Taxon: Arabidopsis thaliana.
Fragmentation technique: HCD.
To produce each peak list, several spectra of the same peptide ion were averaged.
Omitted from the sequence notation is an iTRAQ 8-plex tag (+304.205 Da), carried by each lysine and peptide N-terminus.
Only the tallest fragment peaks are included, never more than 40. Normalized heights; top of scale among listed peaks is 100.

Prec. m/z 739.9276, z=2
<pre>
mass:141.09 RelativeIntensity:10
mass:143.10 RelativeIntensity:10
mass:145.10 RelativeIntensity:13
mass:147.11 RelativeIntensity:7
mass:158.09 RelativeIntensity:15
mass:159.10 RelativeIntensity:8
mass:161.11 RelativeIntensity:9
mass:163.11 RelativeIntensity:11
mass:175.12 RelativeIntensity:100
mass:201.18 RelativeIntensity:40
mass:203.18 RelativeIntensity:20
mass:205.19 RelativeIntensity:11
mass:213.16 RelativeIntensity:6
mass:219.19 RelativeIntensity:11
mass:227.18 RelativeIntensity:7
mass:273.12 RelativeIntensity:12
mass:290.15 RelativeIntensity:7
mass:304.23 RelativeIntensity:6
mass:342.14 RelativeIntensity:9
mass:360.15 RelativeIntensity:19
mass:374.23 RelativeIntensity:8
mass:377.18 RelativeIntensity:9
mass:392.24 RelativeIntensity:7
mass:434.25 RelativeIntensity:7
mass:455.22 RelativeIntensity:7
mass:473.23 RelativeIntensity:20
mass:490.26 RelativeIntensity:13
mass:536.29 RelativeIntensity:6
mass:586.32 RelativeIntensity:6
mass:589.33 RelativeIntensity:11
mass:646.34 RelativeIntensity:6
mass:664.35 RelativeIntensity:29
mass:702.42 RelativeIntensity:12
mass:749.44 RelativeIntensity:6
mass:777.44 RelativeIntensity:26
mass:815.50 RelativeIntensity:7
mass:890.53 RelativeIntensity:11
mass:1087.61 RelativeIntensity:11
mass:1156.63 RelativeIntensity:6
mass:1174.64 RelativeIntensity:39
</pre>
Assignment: SGSQLLVLSDR [99%]
Modifications: only the fixed ones
Monoisotopic mass: 1477.8407 Da
Backbone bonds with an ion: 9 of 10
Organism: Arabidopsis thaliana
Residues whose order the peaks leave open: G2-S3
Annotation:
158.09	y1-NH3
175.12	y1
213.16	LV internal
227.18	LL internal
273.12	y2-NH3
290.15	y2
360.15	y3-NH3
377.18	y3
392.24	b1
473.23	y4-NH3
490.26	y4
536.29	b3
589.33	y5
646.34	b4-H2O
664.35	b4
702.42	y6
749.44	a5
777.44	b5
815.50	y7
890.53	b6
1087.61	y10